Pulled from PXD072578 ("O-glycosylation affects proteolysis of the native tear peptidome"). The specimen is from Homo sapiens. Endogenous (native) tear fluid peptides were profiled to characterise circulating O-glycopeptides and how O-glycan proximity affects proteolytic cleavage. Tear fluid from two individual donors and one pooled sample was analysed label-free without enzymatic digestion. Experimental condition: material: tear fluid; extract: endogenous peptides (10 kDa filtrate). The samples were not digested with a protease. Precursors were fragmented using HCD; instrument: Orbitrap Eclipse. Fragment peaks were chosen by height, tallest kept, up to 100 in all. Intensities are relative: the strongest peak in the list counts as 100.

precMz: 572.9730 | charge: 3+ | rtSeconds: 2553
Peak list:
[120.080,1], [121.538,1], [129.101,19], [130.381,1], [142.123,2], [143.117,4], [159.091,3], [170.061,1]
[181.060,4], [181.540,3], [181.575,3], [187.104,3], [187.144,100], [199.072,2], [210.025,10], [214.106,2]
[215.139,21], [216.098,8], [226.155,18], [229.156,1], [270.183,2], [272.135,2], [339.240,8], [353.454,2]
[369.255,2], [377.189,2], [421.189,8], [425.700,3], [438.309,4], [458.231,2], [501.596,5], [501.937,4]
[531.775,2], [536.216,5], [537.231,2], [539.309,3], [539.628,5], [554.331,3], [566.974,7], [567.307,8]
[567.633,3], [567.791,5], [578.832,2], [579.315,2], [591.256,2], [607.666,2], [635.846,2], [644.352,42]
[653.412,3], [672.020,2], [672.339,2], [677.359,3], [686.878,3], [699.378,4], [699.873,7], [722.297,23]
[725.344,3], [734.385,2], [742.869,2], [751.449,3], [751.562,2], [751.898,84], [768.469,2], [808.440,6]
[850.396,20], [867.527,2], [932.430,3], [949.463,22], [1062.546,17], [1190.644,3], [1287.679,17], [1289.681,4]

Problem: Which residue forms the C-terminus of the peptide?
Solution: Methionine, i.e. M.

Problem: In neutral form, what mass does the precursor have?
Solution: 1715.897 Da, the result of (m/z minus 1.00728) times 3.

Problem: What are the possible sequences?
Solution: TLSQPKIVKWDRDM
Probability: 0.99
Other candidates: none found

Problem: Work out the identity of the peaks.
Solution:
| m/z | ion |
|---|---|
| 421.189 | y3 |
| 536.216 | y4 |
| 722.297 | y5 |
| 850.396 | y6 |
| 425.700 | y6++ |
| 949.463 | y7 |
| 1062.546 | y8 |
| 531.775 | y8++ |
| 1190.644 | y9 |
| 644.352 | y10++ |
| 751.898 | y12++ |
| 808.440 | y13++ |
| 215.139 | b2 |
| 768.469 | b7 |
| 867.527 | b8 |
| 932.430 | y7-NH3 |
| 699.378 | y11-H2O++ |
| 699.873 | y11-NH3++ |
| 187.144 | a2 |
| 566.974 | precursor-H2O+++ |
| 567.307 | precursor-NH3+++ |
| 216.098 | int SQ |
| 226.155 | int PK |
| 272.135 | int DR |
| 339.240 | int PKI |
| 438.309 | int PKIV |
| 159.091 | immonium W |

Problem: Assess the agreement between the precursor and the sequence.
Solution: Compared with the calculated m/z (572.9749), the error amounts to -3.3 ppm.